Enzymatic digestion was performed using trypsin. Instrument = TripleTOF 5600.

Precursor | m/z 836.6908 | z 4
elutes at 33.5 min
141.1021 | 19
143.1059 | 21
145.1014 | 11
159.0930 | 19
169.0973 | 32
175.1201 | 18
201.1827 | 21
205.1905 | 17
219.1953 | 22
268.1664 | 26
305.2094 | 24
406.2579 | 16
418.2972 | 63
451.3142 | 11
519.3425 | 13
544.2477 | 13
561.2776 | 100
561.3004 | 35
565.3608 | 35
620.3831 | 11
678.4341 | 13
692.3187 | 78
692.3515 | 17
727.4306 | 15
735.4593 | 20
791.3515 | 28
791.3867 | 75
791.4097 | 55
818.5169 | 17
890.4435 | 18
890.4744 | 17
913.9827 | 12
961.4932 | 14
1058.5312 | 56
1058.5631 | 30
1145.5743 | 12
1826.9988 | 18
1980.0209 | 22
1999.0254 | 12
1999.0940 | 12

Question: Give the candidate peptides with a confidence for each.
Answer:
- [iTRAQ8plex]-TITSQWK[iTRAQ8plex]EEDATLSSPAVVMPTMGR (0.99)

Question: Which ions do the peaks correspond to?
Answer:
y1: 175.1201
y5: 561.2776
y6: 692.3187
y7: 791.3867
y8: 890.4435
y9: 961.4932
y10: 1058.5312
y11: 1145.5743
b1: 406.2579
b2: 519.3425
b3: 620.3831
b7++: 727.4306
b10++: 913.9827
b12: 1999.0254
y5-NH3: 544.2477
internal-PA-CO: 141.1021
internal-PA: 169.0973
internal-PAV: 268.1664
immonium W: 159.0930
cleaved tag: 305.2094